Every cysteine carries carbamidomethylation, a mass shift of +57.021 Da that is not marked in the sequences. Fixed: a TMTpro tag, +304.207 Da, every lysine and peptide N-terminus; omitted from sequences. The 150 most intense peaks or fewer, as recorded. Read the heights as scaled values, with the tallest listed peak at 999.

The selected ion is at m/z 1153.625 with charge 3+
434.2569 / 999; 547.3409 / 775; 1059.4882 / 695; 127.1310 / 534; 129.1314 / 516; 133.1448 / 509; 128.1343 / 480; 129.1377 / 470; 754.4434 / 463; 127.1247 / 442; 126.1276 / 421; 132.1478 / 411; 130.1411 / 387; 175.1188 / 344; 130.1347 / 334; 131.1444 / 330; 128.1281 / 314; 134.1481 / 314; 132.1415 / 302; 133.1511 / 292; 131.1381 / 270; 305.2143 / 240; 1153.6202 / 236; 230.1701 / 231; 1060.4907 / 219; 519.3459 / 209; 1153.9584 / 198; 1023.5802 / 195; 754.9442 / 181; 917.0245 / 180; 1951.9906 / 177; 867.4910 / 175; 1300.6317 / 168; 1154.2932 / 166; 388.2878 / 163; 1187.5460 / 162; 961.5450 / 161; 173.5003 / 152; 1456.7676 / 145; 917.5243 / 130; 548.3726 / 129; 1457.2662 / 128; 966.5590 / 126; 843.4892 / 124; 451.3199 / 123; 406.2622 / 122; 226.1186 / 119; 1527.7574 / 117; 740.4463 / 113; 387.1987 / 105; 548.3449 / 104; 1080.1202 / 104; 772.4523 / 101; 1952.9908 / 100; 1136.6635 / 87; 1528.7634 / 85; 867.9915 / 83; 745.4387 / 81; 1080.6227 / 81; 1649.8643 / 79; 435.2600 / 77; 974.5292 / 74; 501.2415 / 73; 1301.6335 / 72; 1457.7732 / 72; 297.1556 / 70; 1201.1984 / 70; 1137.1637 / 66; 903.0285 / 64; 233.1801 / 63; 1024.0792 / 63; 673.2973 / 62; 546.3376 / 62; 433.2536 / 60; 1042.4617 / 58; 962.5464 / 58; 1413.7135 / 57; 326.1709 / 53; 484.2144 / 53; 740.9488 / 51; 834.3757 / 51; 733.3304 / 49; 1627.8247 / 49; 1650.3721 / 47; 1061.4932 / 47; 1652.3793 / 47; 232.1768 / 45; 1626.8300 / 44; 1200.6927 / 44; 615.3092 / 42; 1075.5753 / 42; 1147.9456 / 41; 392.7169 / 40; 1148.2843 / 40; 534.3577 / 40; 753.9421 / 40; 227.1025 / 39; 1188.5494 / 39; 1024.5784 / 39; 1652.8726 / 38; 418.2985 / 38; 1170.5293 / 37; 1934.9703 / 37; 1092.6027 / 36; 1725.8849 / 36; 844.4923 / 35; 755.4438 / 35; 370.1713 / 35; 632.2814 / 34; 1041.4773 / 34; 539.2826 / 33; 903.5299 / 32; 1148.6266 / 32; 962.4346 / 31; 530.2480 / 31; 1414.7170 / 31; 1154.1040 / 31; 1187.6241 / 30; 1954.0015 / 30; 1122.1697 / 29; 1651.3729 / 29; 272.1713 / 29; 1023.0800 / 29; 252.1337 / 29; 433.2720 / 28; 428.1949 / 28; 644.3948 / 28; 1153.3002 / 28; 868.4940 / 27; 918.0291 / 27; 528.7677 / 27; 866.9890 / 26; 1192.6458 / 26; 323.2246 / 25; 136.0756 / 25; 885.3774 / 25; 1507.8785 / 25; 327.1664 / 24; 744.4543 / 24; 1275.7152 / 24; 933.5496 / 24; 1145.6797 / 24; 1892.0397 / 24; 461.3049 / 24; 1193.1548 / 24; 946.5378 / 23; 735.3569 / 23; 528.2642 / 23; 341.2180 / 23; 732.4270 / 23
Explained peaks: y1 +R (175.1188); y3 +PD (387.1987); y4 +N (501.2415); y5 +M (632.2814); y6 +T (733.3304); y7 +T (834.3757); y8 +Q (962.4346); y9 +P (1059.4882); y9^2 (530.2480); y10 +Q (1187.5460); y11 +L (1300.6317); y12 +I (1413.7135); y13 +N (1527.7574); y14 +V (1626.8300); y15 +V (1725.8849); y17 +PE (1951.9906); y18^2 +K (1192.6458); y23^2 (1456.7676); b1 +E (434.2569); b2 +I (547.3409); b3 +P (644.3948); b4 +Q (772.4523); b5 +A (843.4892); b6 +M (974.5292); b7 +T (1075.5753); b8 +K (1507.8785); b8^2 (754.4434); b10^2 +PE (867.4910); b11^2 +V (917.0245); b12^2 +V (966.5590); b13^2 +N (1023.5802); b14^2 +I (1080.1202); b15^2 +L (1136.6635); b16^2 +Q (1200.6927); y3-17 (370.1713); y4-17 (484.2144); y9-18 (1041.4773); y9-17 (1042.4617); y10-17 (1170.5293); y17-17 (1934.9703); b8-18^2 (745.4387); a1 (406.2622); a2 (519.3459); a4 (744.4543); a6 (946.5378); parent-17^3 (1147.9456); parent^3 (1153.6202); int(PQ) (226.1186); int(PE) (227.1025); int(PQA) (297.1556); int(PEV) (326.1709); int(PQT) (327.1664); int(NIL) (341.2180); int(PQAM) (428.1949); int(TK) (534.3577); int(PEVVN) (539.2826); int(PQTTMN) (673.2973); int(PQAMTK) (961.5450); tag ion (305.2143); reporter ion (126.1276); reporter ion (127.1247); reporter ion (127.1310); reporter ion (128.1281); reporter ion (128.1343); reporter ion (129.1314); reporter ion (129.1377); reporter ion (130.1347); reporter ion (130.1411); reporter ion (131.1381); reporter ion (131.1444); reporter ion (132.1415); reporter ion (132.1478); reporter ion (133.1448); reporter ion (133.1511); reporter ion (134.1481); b1 13C (435.2600); b2 13C (548.3449); b8^2 13C (754.9442); b8^2 13C2 (755.4438); b5 13C (844.4923); b10^2 13C (867.9915); b10^2 13C2 (868.4940); b11^2 13C (917.5243); b11^2 13C2 (918.0291); int(PQAMTK) 13C (962.5464); b13^2 13C (1024.0792); b13^2 13C2 (1024.5784); y9 13C (1060.4907); y9 13C2 (1061.4932); b14^2 13C (1080.6227); b15^2 13C (1137.1637); parent-17^3 13C (1148.2843); parent-17^3 13C2 (1148.6266); parent^3 13C (1153.9584); parent^3 13C2 (1154.2932); y10 13C (1188.5494); y18^2 13C (1193.1548); b16^2 13C (1201.1984); y11 13C (1301.6335); y12 13C (1414.7170); y23^2 13C (1457.2662); y23^2 13C2 (1457.7732); y13 13C (1528.7634); y14 13C (1627.8247); y17 13C (1952.9908); y17 13C2 (1954.0015)
Putative peptide: EIPQAMTKPEVVNILQPQTTMNPDR
Conf.: 0.99
Calculated mass: 3457.8558 Da
Bonds covered: 22 of 24
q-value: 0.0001
Taxon: Rattus norvegicus
Neutral mass: 3457.853 Da

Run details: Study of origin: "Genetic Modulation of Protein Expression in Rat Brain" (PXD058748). Taxon: Rattus norvegicus. Recorded for this sample: material: whole brain. The sample was digested using trypsin. MS2 spectra: HCD, acquired on Orbitrap Fusion.